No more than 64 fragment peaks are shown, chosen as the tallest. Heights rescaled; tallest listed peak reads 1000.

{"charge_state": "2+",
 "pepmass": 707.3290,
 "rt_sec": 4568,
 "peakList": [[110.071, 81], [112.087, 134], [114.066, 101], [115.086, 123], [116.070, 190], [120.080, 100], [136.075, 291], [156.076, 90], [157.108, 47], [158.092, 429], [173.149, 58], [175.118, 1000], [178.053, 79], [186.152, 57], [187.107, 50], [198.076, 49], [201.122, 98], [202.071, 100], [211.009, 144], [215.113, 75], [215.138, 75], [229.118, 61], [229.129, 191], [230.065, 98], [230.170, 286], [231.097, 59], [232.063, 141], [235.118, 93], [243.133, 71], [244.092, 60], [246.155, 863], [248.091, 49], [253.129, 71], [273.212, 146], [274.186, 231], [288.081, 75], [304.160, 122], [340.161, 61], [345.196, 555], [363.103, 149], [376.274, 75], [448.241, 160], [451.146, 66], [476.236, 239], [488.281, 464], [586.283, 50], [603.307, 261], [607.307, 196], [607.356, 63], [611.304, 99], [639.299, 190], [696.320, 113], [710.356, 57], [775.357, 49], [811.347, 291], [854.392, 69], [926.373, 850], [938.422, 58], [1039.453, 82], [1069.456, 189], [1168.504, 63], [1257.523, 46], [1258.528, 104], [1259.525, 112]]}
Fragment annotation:
* 112.087 = immonium R-NH3
* 136.075 = immonium Y
* 157.108 = y1-H2O+
* 158.092 = y1-NH3+
* 175.118 = y1+
* 201.122 = int(DL-CO)
* 215.138 = int(LE-CO)
* 229.118 = int(DL)
* 229.129 = y2-NH3+
* 230.170 = cleaved tag
* 243.133 = int(LE)
* 246.155 = y2+
* 288.081 = int(GDD)
* 345.196 = b1+
* 448.241 = a2+
* 451.146 = int(YGDD)
* 476.236 = b2+
* 488.281 = y4+
* 586.283 = y5-NH3+
* 603.307 = y5+
* 611.304 = a3+
* 639.299 = b3+
* 696.320 = b4+
* 775.357 = y7+
* 811.347 = b5+
* 926.373 = b6+
* 938.422 = y8+
* 1039.453 = b7+
* 1069.456 = y9+
* 1168.504 = b8+
Peptide call: (tmt)-DMYGDDLEAR
How sure: near certain, 99%
Other candidates: none found
Formula: C56[13C]4H93N14[15N]O22S
Theoretical neutral mass: 1412.6445 Da
Matched intensity: 69%
Backbone bonds with an ion: 9 of 9
Protein: SNW domain-containing protein 1 (SNW1, Q13573)
Position in protein: 457-466
Order not fixed by the main ion series: none

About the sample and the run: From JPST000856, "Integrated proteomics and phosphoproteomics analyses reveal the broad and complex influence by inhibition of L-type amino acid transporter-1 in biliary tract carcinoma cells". The sample is from Homo sapiens. Digestion: trypsin. Spectrometer: Q Exactive.